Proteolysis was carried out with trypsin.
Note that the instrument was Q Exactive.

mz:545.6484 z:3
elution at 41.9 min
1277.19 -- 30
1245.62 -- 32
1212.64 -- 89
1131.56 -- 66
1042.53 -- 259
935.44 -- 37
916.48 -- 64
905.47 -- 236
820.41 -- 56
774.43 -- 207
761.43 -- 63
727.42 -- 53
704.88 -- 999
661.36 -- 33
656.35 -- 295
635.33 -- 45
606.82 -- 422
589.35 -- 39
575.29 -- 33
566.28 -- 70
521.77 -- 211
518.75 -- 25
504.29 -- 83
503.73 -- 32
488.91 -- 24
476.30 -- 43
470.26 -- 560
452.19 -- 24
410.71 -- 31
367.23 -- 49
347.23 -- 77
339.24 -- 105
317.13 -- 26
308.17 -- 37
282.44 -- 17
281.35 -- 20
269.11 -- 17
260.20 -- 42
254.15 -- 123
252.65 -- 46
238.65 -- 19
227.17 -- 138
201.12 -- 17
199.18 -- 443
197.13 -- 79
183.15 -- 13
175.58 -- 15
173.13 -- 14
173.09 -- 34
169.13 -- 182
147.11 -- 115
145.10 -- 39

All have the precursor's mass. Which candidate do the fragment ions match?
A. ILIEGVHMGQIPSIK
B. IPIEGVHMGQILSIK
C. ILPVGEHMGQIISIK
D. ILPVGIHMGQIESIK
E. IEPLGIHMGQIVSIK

Candidate D: ILPVGIHMGQIESIK. Matches among the b and y ions: 6 for A, 5 for B, 9 for C, 14 for D and 4 for E.

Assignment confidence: very strong
Matched peaks:
147.11 → y1
169.13 → int(PV-CO)
173.13 → int(SI-CO)
197.13 → int(PV)
199.18 → a2
201.12 → int(SI)
227.17 → b2
254.15 → int(PVG)
260.20 → y2
269.11 → int(HM)
308.17 → int(GIH)
317.13 → int(MGQ)
347.23 → y3
367.23 → int(LPVG)
470.26 → y13+++
504.29 → int(PVGIH)
521.77 → y9++
589.35 → y5
606.82 → y11++
635.33 → int(PVGIHM)
656.35 → y12++
704.88 → y13++
761.43 → y14++
774.43 → y7
905.47 → y8
1042.53 → y9
1212.64 → y11